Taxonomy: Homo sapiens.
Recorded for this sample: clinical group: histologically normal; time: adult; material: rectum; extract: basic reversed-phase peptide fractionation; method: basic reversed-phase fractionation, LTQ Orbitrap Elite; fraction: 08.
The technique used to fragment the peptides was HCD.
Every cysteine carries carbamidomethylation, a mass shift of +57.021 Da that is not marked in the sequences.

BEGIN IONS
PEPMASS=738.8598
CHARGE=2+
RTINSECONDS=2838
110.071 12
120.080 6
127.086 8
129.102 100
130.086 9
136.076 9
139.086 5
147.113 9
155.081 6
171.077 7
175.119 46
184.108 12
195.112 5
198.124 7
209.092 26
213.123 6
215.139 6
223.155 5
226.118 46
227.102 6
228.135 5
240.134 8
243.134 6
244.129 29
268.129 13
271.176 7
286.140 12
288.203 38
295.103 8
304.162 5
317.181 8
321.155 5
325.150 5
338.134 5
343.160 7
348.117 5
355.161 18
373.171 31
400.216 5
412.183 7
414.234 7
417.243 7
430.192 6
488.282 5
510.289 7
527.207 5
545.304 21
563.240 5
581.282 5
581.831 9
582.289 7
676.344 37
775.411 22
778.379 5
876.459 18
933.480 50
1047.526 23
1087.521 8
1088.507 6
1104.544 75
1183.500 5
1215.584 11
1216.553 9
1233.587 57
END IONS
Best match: DKEGNGTVMGAEIR 65% or DKEGNGTVMGAELR 30%
Ions assigned, assuming the first: y1 175.119, y2 288.203, y3 417.243, y4 488.282, y5 545.304, y6 676.344, y7 775.411, y8 876.459, y9 933.480, y10 1047.526, y11 1104.544, y12 1233.587, b2 244.129, b3 373.171, b4 430.192, y2-NH3 271.176, y3-NH3 400.216, y11-NH3 1087.521, y12-H2O 1215.584, y12-NH3 1216.553, b2-H2O 226.118, b2-NH3 227.102, b3-H2O 355.161, b4-H2O 412.183, b5-NH3 527.207, internal EI-CO 215.139, internal EI 243.134